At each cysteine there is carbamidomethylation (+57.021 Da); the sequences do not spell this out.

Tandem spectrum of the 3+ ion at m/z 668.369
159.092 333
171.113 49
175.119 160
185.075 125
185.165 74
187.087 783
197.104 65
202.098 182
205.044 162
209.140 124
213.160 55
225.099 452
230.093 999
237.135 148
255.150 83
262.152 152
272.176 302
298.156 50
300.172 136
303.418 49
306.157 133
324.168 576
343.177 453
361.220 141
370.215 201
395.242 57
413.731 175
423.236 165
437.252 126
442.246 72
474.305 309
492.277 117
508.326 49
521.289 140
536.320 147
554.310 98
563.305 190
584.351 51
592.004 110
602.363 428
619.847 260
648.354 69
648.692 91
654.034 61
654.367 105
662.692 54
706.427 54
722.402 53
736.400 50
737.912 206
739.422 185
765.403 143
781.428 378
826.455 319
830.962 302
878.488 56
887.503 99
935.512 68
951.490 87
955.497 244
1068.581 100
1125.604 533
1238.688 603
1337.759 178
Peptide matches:
#1 (carb)-WIVSHVLGLESHQLVSR, probability 0.90
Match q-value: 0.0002
Protein match: Release factor glutamine methyltransferase (prmC, A0A0S4KKZ5)
Residues: 32-48
Organism: Candidatus Nitrospira
Precursor neutral mass: 2002.085 Da
Order not shown by the fragments: none
Assigned peaks: immonium W 159.092, LG internal 171.113, y1 175.119, IV-CO internal 185.165, SH-CO internal 197.104, a1 202.098, HV-CO internal 209.140, IV internal 213.160, SH internal 225.099, b1 230.093, HV internal 237.135, y2 262.152, VSH-H2O internal 306.157, VSH internal 324.168, b2 343.177, y3 361.220, y6^2 370.215, y7^2 413.731, VSHV internal 423.236, IVSH internal 437.252, b3 442.246, y4 474.305, y14^3 521.289, y15^3 554.310, y10^2 563.305, y5-H2O 584.351, y16^3 592.004, y5 602.363, y11^2 619.847, precursor-NH3^3 662.692, y6-NH3 722.402, y13^2 737.912, y6 739.422, b6 765.403, y14^2 781.428, y7 826.455, y15^2 830.962, b7 878.488, y16^2 887.503, b8 935.512, y8 955.497, y9 1068.581, y10 1125.604, y11 1238.688, y12 1337.759

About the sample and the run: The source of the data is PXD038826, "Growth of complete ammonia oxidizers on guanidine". The biological material was derived from Candidatus Nitrospira inopinata. Digestion was done with trypsin. Tandem mass spectra were obtained on Q Exactive HF by means of HCD fragmentation.